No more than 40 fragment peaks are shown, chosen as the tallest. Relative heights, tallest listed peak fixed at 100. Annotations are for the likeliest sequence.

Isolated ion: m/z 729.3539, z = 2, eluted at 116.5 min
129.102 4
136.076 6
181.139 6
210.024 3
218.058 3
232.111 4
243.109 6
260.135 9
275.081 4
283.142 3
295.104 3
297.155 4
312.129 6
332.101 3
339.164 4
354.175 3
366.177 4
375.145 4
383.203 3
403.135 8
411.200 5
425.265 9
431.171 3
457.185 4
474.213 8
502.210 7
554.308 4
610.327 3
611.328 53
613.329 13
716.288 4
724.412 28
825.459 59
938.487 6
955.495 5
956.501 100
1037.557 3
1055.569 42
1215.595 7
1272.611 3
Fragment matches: y1 (181.139), internal GC(cam) (218.058), b4 (243.109), internal GGC(cam) (275.081), internal GGGC(cam) (332.101), a5 (375.145), b5 (403.135), y3 (425.265), a6 (474.213), b6 (502.210), y4 (554.308), y5 (611.328), b8-H2O (716.288), y6 (724.412), y7 (825.459), y8-H2O (938.487), y8 (956.501), y9-H2O (1037.557), y9 (1055.569), y10 (1215.595), y11 (1272.611)
Matches:
#1 AGGGC(cam)VMTIGEMLR(+6) [99%]
PTMs: carbamidomethylation on C5 and a heavy SILAC label on R14
Chemical formula: C52[13C]6H102N18O19S3
Calculated monoisotopic mass: 1456.6932 Da
Precursor error: +0.0 ppm
Backbone bonds with an ion: 10 of 13
Species: Homo sapiens

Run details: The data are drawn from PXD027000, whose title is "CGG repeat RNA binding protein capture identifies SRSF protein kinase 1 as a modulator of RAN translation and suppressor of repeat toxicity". The sample material stems from Homo sapiens. Recorded for this sample: strain: HEK293T; material: cells; extract: FLAG pull-down of PP7-tagged RNA. Protease: trypsin. Which instrument and fragmentation? Orbitrap Fusion and HCD.